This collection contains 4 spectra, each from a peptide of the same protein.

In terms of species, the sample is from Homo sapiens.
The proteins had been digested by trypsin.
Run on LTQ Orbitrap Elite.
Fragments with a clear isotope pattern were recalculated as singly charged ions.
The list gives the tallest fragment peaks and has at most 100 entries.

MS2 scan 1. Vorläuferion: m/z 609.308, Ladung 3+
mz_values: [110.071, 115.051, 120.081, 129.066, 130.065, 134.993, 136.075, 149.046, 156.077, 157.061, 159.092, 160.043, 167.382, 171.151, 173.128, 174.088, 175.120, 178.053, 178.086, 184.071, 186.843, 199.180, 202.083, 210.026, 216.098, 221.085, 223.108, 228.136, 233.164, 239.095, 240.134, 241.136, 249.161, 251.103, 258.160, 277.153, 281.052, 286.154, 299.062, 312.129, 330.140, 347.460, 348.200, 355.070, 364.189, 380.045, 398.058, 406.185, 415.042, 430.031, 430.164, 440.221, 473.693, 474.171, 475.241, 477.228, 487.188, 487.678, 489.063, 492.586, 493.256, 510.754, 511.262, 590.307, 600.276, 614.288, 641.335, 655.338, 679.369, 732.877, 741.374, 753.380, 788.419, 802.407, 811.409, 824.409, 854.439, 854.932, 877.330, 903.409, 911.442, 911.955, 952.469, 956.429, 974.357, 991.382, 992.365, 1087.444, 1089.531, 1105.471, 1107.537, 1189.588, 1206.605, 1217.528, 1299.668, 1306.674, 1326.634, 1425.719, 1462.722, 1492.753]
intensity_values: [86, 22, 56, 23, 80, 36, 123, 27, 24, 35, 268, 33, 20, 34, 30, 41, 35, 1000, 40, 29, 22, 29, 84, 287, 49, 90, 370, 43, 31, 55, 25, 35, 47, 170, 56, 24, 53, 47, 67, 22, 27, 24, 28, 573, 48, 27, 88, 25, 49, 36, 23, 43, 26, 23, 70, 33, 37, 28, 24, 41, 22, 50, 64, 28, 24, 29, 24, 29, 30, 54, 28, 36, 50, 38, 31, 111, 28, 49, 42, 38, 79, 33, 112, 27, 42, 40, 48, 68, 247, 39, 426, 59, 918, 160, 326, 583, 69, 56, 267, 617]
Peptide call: SYLYPLHQAYLAAC(cam)R
Certainty: 0.99
Assigned peaks:
223.108: a2
1299.668: y11
1462.722: y12
1089.531: y9
251.103: b2
136.075: imm. Y
952.469: y8
824.409: y7
110.071: imm. H
788.419: y13^2
364.189: b3
440.221: int(YLY)
753.380: y6
175.120: y1
477.228: y4
590.307: y5
406.185: y3

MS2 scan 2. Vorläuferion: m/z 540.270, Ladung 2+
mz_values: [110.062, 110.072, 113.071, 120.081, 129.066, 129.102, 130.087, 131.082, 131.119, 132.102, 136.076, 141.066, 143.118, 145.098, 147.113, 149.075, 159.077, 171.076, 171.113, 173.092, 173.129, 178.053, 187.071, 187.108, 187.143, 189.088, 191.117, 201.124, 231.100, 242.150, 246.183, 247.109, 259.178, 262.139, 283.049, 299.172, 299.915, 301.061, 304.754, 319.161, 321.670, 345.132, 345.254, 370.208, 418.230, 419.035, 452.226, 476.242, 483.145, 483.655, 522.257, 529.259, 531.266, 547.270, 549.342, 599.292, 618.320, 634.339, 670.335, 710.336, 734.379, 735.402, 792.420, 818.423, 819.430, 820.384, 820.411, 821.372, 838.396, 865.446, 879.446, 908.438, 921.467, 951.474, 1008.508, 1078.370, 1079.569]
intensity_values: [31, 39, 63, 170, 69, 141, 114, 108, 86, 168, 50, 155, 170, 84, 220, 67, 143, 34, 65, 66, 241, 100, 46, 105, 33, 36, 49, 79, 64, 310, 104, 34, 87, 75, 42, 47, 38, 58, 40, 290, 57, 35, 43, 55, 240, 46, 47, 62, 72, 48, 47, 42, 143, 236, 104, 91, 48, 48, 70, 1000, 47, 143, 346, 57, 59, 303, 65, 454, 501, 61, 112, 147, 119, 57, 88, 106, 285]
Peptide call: AGLQYEVGDK
Certainty: 0.99
Assigned peaks:
710.336: y6
838.396: y7
821.372: y7-NH3
242.150: b3
820.384: y7-H2O
319.161: y3
418.230: y4
547.270: y5
147.113: y1
143.118: int(GL-CO)
531.266: precursor-H2O^2
129.102: y1-H2O
130.087: y1-NH3
1008.508: y9
262.139: y2
129.066: b2
171.113: int(GL)
476.242: y8^2
951.474: y8
370.208: b4
136.076: imm. Y
299.172: int(GLQ)
529.259: y5-H2O

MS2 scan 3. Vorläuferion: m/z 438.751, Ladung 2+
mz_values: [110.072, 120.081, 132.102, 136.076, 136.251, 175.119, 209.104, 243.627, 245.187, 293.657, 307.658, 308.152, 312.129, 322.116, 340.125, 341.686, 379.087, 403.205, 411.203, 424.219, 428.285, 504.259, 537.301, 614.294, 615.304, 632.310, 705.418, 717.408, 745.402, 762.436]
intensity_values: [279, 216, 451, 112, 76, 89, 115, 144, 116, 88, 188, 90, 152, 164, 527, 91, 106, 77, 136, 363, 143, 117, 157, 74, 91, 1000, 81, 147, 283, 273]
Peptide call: AHPPTQIL
Certainty: 0.99
Assigned peaks:
132.102: y1
424.219: int(PPTQ)
745.402: b7
110.072: imm. H
307.658: b6-H2O^2
717.408: a7
243.627: b5-H2O^2
504.259: b5
245.187: y2
209.104: b2
308.152: b6-NH3^2

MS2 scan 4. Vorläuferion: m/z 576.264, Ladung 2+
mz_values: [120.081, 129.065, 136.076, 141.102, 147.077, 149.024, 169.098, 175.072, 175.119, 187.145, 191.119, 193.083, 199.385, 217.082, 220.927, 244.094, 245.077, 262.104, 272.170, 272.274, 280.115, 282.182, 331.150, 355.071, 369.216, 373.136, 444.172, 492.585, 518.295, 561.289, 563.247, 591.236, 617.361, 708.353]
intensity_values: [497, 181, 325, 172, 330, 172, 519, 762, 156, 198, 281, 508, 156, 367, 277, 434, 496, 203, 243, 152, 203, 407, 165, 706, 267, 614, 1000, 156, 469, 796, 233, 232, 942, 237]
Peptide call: DEQAFPALSSS
Certainty: 0.99
Assigned peaks:
444.172: b4
561.289: y6
175.072: y2-H2O
373.136: b3
169.098: int(PA)
193.083: y2
120.081: imm. F
245.077: b2
282.182: int(PAL)
217.082: a2
369.216: int(PALS)
708.353: y7
563.247: a5
591.236: b5
262.104: y3-H2O
280.115: y3
141.102: int(PA-CO)

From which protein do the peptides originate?
OTU domain-containing protein 4 (OTUD4, Q01804).

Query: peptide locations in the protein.
AGLQYEVGDK (280-289), DEQAFPALSSS (466-476), SYLYPLHQAYLAACR (719-733), AHPPTQIL (961-968).

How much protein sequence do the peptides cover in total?
A total of 44 of 1114 residues (4%).